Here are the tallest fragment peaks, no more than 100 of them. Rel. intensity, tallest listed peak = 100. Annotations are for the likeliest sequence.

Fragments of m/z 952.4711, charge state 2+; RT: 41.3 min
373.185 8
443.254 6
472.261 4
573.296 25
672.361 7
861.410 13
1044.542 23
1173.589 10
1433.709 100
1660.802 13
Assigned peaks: 573.30 is y5 | 672.36 is y6 | 1044.54 is y9 | 1173.59 is y10 | 1433.71 is y12 | 472.26 is int(PFQV)
Peptide call: NLGWPYEPFQVPDDVK (0.90)
Error: +6.5 ppm; Intensity explained: 81%; Cleavages seen: 5 of 15; Precursor neutral mass: 1902.928 Da; Termini: one end was not made by the enzyme; Residues whose order the peaks leave open: N1-W4, P5-Y6, P8-Q10, P12-K16

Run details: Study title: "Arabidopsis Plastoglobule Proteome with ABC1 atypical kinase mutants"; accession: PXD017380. Biological source: Arabidopsis thaliana. Sample conditions: strain: Col-0; time: 2.5 weeks growth; medium: soil, 16 hour photoperiod. Proteolysis was carried out with trypsin. Data acquired on Q Exactive.